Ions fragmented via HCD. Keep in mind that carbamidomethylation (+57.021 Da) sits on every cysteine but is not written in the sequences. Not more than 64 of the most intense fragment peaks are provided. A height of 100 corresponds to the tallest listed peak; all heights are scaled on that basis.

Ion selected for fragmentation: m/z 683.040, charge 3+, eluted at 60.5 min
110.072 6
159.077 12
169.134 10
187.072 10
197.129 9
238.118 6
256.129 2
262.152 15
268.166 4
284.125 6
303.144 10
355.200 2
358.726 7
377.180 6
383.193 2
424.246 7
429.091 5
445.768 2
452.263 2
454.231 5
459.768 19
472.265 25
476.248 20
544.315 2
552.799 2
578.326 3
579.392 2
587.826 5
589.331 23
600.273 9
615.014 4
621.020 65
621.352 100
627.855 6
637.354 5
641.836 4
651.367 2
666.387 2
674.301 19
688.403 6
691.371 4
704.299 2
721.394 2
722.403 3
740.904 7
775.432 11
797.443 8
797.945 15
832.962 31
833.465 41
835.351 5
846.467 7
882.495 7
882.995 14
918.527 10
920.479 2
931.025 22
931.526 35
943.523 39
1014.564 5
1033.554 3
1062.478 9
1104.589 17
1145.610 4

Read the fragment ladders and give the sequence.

The precursor's neutral mass is 2046.098 Da, given m/z 683.040 and charge 3+.

The y ions, taken from the C-terminus, build up from water plus a proton (19.018):
y2 262.152: +243.134 = a gap that could be D + K, or R + S
y3 377.180: +115.028 = D
y4 476.248: +99.068 = V
y5 589.331: +113.083 = L/I
y6 688.403: +99.072 = V
y7 775.432: +87.029 = S
y8 846.467: +71.035 = A
y9 943.523: +97.056 = P
y10 1014.564: +71.041 = A
y11 1145.610: +131.046 = M
Gap from the last y ion to MH+: 901.50 = unidentified residues

b ladder, starting at 1.007 for a proton, read from the N-terminus:
b(n) 187.072: +186.065 = a gap that could be W, or A + D, or E + G
b(n) 284.125: +97.053 = P
b(n) 383.193: +99.068 = V
b(n) 454.231: +71.038 = A
b(n) 666.387: +212.156 = a gap that could be L/I + V
b(n) 1033.554: +367.167 = unidentified residues
b(n) 1104.589: +71.035 = A

Joining the ladders at b 666.387 and y 1145.610: 236.12 = a gap that could be H + V

The steps fix <186.065>PVA<212.156><236.12>MAPASVLVD<243.134>, where a mass stands for residues that they leave open. L stands for leucine or isoleucine, which have the same mass.

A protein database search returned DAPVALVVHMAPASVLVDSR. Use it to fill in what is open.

DA weighs 186.064, for the gap of 186.065.
LV weighs 212.152, for the gap of 212.156.
VH weighs 236.127, for the gap of 236.12.
SR weighs 243.133, for the gap of 243.134.
Its calculated mass is 2046.093 Da, and the precursor gives 2046.098.

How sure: confident
Marked peaks: 110.072 [H immonium], 159.077 [a2], 169.134 [int PV-CO], 187.072 [b2], 197.129 [int PV], 256.129 [a3], 262.152 [y2], 268.166 [int APV], 284.125 [b3], 355.200 [a4], 377.180 [y3], 383.193 [b4], 454.231 [b5], 472.265 [y9^2], 476.248 [y4], 552.799 [b11^2], 579.392 [int PVALVV], 589.331 [y5], 621.020 [y18^3], 621.352 [y18^3 isotope], 641.836 [y12^2], 666.387 [b7], 688.403 [y6], 691.371 [y13^2], 740.904 [y14^2], 775.432 [y7], 797.443 [y15^2], 797.945 [y15^2 isotope], 832.962 [y16^2], 833.465 [y16^2 isotope], 846.467 [y8], 882.495 [y17^2], 882.995 [y17^2 isotope], 931.025 [y18^2], 931.526 [y18^2 isotope], 943.523 [y9], 1014.564 [y10], 1033.554 [b10], 1104.589 [b11], 1145.610 [y11]